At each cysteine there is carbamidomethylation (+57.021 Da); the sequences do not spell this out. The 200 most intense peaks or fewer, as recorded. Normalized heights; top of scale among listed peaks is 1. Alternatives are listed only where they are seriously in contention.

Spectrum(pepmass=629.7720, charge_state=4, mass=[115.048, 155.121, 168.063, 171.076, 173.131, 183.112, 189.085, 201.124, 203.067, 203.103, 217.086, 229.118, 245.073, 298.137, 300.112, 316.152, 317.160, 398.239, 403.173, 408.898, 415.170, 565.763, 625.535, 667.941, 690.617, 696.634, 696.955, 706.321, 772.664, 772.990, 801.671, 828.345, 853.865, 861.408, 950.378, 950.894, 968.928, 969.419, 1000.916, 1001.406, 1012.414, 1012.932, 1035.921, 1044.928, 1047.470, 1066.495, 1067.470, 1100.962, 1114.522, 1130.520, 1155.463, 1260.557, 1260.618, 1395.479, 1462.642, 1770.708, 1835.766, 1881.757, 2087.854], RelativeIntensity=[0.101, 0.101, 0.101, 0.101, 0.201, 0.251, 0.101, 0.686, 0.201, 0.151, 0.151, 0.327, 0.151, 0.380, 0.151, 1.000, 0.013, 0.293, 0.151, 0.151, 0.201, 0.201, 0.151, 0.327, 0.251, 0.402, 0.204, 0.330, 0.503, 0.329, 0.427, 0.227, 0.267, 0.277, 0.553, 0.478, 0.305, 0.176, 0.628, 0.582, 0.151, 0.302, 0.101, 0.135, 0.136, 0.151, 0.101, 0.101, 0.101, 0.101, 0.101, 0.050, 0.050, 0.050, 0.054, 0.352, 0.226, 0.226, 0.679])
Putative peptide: LSDLSTEDEDSGHCKM[Oxidation]NRYDK
Certainty: secure, 99%
Mass error: -0.1 ppm
Interpreted peaks: [(173.131, "a2"), (183.112, "b2-H2O"), (201.124, "b2"), (203.067, "internal-SD"), (229.118, "internal-DL"), (298.137, "b3-H2O"), (316.152, "b3"), (565.763, "y8++"), (696.634, "y17+++"), (706.321, "y11++"), (772.664, "y19+++"), (801.671, "y20+++"), (828.345, "y13++"), (950.378, "y15++"), (1000.916, "y16++"), (1035.921, "y17-NH3++"), (1100.962, "y18++"), (1130.520, "y8"), (1770.708, "y14"), (1835.766, "y15-CH4SO"), (1881.757, "y15-H2O"), (2087.854, "y17")]

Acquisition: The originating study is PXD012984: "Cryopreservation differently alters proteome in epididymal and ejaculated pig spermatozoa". Organism: Sus scrofa domesticus. Sample conditions: material: spermatozoa. The protease here was trypsin. Tandem mass spectra were obtained on TripleTOF 5600.